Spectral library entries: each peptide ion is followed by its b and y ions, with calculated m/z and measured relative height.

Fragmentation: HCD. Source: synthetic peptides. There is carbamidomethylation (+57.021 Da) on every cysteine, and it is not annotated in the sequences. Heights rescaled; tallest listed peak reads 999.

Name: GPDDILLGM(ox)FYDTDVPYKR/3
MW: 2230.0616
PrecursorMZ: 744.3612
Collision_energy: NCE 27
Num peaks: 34
155.0815 91 b2
175.1190 122 y1
270.1085 240 b3
282.1686 78 y4(2+)
303.2139 46 y2
331.7029 56 y5(2+)
385.1354 478 b4
389.2163 31 y6(2+)
439.7402 42 y7(2+)
466.2773 29 y3
497.2536 27 y8(2+)
498.2195 359 b5
563.3300 714 y4
578.7853 64 y9(2+)
611.3035 197 b6
652.3195 125 y10(2+)
662.3984 282 y5
724.3876 146 b7
725.8372 81 y11(2+)
754.3480 892 y12(2+)
777.4254 120 y6
781.4091 46 b8
810.8900 668 y13(2+)
867.4320 999 y14(2+)
878.4730 248 y7
923.9741 129 y15(2+)
928.4445 34 b9
981.4875 133 y16(2+)
993.5000 354 y8
1039.0010 186 y17(2+)
1075.5128 39 b10
1156.5634 229 y9
1303.6317 152 y10
1507.6886 47 y12

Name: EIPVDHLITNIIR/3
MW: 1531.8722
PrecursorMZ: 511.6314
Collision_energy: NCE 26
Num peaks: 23
175.1190 16 y1
201.1472 1 y3(2+)
243.1339 73 b2
258.1686 3 y4(2+)
288.2030 25 y2
308.6925 15 y5(2+)
365.2345 6 y6(2+)
401.2871 24 y3
421.7766 5 y7(2+)
490.3060 26 y8(2+)
515.3300 49 y4
547.8195 75 y9(2+)
597.3537 60 y10(2+)
616.3777 161 y5
645.8801 999 y11(2+)
702.4221 1 y12(2+)
729.4617 65 y6
804.4250 1 b7
842.5458 27 y7
917.5091 1 b8
979.6047 10 y8
1094.6317 11 y9
1193.7001 1 y10

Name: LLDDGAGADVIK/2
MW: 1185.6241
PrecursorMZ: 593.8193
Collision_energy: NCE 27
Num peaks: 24
147.1128 47 y1
227.1754 369 b2
260.1969 34 y2
342.2024 113 b3
359.2653 33 y3
423.2218 1 y9(2+)
457.2293 56 b4
474.2922 31 y4
480.7353 4 y10(2+)
514.2507 14 b5
537.2773 58 y11(2+)
545.3293 22 y5
585.2878 24 b6
602.3508 216 y6
642.3093 3 b7
673.3879 73 y7
713.3464 3 b8
730.4094 209 y8
828.3734 9 b9
845.4363 200 y9
927.4418 16 b10
960.4633 999 y10
1040.5259 8 b11
1073.5474 103 y11

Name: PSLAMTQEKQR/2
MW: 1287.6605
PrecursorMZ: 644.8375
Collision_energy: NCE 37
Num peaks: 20
175.1190 351 y1
185.0921 703 b2
298.1761 453 b3
303.1775 153 y2
369.2133 267 b4
395.2143 49 y6(2+)
431.2725 240 y3
460.7346 88 y7(2+)
496.2531 210 y8(2+)
500.2537 37 b5
552.7952 68 y9(2+)
560.3151 172 y4
596.3112 83 y10(2+)
688.3737 287 y5
789.4213 876 y6
920.4619 937 y7
991.4990 999 y8
1104.5830 347 y9
1114.5562 36 b10
1191.6150 519 y10

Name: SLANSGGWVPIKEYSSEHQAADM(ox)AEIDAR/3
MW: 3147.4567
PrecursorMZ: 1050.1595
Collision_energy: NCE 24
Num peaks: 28
201.1234 110 b2
246.1561 605 y2
272.1605 66 b3
474.2671 83 y4
530.2569 61 b6
672.3041 100 y12(2+)
773.3577 127 b8
821.3822 129 y7
823.8574 96 y15(2+)
872.4261 177 b9
936.4091 105 y8
1007.4462 120 y9
1033.9579 87 y18(2+)
1035.9976 306 b19(2+)
1071.5161 188 b20(2+)
1078.4834 165 y10
1107.0347 249 b21(2+)
1139.0262 999 y20(2+)
1164.5482 233 b22(2+)
1188.5604 252 y21(2+)
1281.6001 148 y22(2+)
1310.1108 119 y23(2+)
1338.6216 357 y24(2+)
1343.6008 67 y12
1382.1376 222 y25(2+)
1452.1613 512 b27(2+)
1472.6434 89 y13
1487.6798 67 b28(2+)

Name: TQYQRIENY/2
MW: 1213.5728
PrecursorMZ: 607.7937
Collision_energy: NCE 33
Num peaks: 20
182.0812 134 y1
230.1135 560 b2
296.1241 103 y2
339.1719 26 b5(2+)
393.1768 45 b3
395.7140 7 b6(2+)
425.1667 10 y3
460.2352 18 b7(2+)
493.2405 7 y7(2+)
517.2567 10 b8(2+)
521.2354 9 b4
538.2507 5 y4
677.3365 145 b5
694.3519 126 y5
790.4206 59 b6
822.4105 288 y6
919.4632 196 b7
985.4738 999 y7
1033.5061 75 b8
1113.5323 26 y8

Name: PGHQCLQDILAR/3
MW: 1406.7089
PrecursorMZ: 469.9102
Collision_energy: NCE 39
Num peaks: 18
155.0815 509 b2
175.1190 999 y1
210.6031 137 b4(2+)
246.1561 388 y2
290.6185 540 b5(2+)
292.1404 464 b3
294.1792 89 y5(2+)
347.1605 86 b6(2+)
359.2401 879 y3
411.1898 110 b7(2+)
420.1990 399 b4
468.7032 86 b8(2+)
472.3242 788 y4
580.2296 378 b5
587.3511 938 y5
693.3137 154 b6
715.4097 393 y6
936.3992 55 b8

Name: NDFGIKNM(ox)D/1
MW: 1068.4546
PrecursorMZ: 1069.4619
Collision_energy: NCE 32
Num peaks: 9
230.0771 159 b2
377.1456 214 b3
395.1231 192 y3
434.1670 999 b4
523.2181 678 y4
547.2511 305 b5
693.3236 132 y6
789.3890 233 b7
840.3920 192 y7

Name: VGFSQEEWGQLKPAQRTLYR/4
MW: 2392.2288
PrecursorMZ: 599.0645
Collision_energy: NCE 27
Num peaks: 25
157.0972 197 b2
175.1190 47 y1
304.1656 95 b3
391.1976 45 b4
451.2664 23 y3
477.6124 64 y12(3+)
502.7854 220 y8(2+)
519.2562 77 b5
539.6389 154 y13(3+)
566.8329 114 y9(2+)
582.6530 97 y14(3+)
623.3749 72 y10(2+)
625.6672 296 y15(3+)
668.3535 331 y16(3+)
686.0252 69 b18(3+)
687.4042 36 y11(2+)
697.3641 999 y17(3+)
715.9150 240 y12(2+)
740.3796 50 b19(3+)
746.3869 348 y18(3+)
765.3940 932 y19(3+)
808.9547 150 y13(2+)
873.4759 117 y14(2+)
937.9972 142 y15(2+)
1045.5425 34 y17(2+)

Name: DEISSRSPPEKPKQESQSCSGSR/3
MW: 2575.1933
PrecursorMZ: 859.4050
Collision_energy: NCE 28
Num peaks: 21
175.1190 38 y1
245.0768 78 b2
358.1609 46 b3
388.1827 50 b7(2+)
653.2672 81 y6
662.3306 54 b12(2+)
675.8069 999 y12(2+)
726.3781 270 b13(2+)
739.8544 240 y13(2+)
775.3581 130 b7
790.4073 125 b14(2+)
854.9286 168 b15(2+)
868.3577 196 y8
901.4285 163 y16(2+)
962.4739 72 b17(2+)
997.4003 177 y9
1098.5062 177 b10
1110.0271 70 y20(2+)
1125.4590 203 y10
1226.6012 270 b11
1350.6067 82 y12

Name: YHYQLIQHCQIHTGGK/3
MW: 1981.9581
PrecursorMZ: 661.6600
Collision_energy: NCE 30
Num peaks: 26
147.1128 89 y1
261.1557 137 y3
301.1295 867 b2
362.2034 159 y4
450.7214 27 y8(2+)
464.1928 153 b3
499.2623 120 y5
519.2509 121 y9(2+)
542.2722 99 b8(2+)
592.2514 32 b4
612.3464 86 y6
622.2875 72 b9(2+)
639.8222 104 y11(2+)
686.3168 28 b10(2+)
696.3643 188 y12(2+)
705.3355 110 b5
740.4050 33 y7
742.8588 46 b11(2+)
760.3936 83 y13(2+)
818.4196 92 b6
841.9252 999 y14(2+)
900.4356 218 y8
910.4547 37 y15(2+)
946.4781 44 b7
1037.4945 161 y9
1165.5531 44 y10